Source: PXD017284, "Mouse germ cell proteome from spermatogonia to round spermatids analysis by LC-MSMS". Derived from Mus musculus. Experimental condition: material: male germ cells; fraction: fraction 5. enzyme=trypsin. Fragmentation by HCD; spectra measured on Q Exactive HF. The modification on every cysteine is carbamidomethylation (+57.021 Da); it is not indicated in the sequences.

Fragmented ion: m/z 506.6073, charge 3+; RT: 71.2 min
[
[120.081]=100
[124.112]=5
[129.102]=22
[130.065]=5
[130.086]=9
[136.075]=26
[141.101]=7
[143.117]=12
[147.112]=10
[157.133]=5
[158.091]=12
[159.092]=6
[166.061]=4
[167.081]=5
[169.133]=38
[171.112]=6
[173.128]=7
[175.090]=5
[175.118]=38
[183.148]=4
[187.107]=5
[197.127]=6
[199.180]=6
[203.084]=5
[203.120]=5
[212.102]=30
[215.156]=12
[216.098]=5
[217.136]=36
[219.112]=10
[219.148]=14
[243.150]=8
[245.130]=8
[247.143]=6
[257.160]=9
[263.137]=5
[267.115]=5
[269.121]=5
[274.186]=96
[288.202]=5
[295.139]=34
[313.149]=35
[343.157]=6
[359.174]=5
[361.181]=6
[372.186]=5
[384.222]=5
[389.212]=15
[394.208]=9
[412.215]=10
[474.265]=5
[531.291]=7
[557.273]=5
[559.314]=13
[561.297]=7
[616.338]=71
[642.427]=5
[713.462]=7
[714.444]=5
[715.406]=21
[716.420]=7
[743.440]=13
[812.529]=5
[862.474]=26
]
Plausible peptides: {"IMPNTVFVGGIDVR": 0.99}
Modified residues: none | Cleavages seen: 9 of 13 | Source protein: Deleted in azoospermia-like (Dazl, Q64368) | Species: Mus musculus
Explained peaks:
[
[120.081]=100 (imm. F)
[124.112]=5 (?)
[129.102]=22 (?)
[130.065]=5 (?)
[130.086]=9 (?)
[136.075]=26 (?)
[141.101]=7 (?)
[143.117]=12 (internal-GI-CO)
[147.112]=10 (?)
[157.133]=5 (?)
[158.091]=12 (y1-NH3)
[159.092]=6 (?)
[166.061]=4 (?)
[167.081]=5 (?)
[169.133]=38 (?)
[171.112]=6 (internal-GI)
[173.128]=7 (?)
[175.090]=5 (?)
[175.118]=38 (y1)
[183.148]=4 (?)
[187.107]=5 (?)
[197.127]=6 (?)
[199.180]=6 (?)
[203.084]=5 (?)
[203.120]=5 (?)
[212.102]=30 (internal-PN)
[215.156]=12 (?)
[216.098]=5 (internal-NT)
[217.136]=36 (a2)
[219.112]=10 (?)
[219.148]=14 (internal-VF-CO)
[243.150]=8 (?)
[245.130]=8 (b2)
[247.143]=6 (internal-VF)
[257.160]=9 (y2-NH3)
[263.137]=5 (?)
[267.115]=5 (?)
[269.121]=5 (?)
[274.186]=96 (y2)
[288.202]=5 (?)
[295.139]=34 (internal-PNT-H2O)
[313.149]=35 (internal-PNT)
[343.157]=6 (internal-GGID)
[359.174]=5 (?)
[361.181]=6 (?)
[372.186]=5 (y3-NH3)
[384.222]=5 (?)
[389.212]=15 (y3)
[394.208]=9 (?)
[412.215]=10 (internal-PNTV)
[474.265]=5 (?)
[531.291]=7 (?)
[557.273]=5 (b5)
[559.314]=13 (y5)
[561.297]=7 (?)
[616.338]=71 (y6)
[642.427]=5 (?)
[713.462]=7 (?)
[714.444]=5 (?)
[715.406]=21 (y7)
[716.420]=7 (?)
[743.440]=13 (?)
[812.529]=5 (?)
[862.474]=26 (y8)
]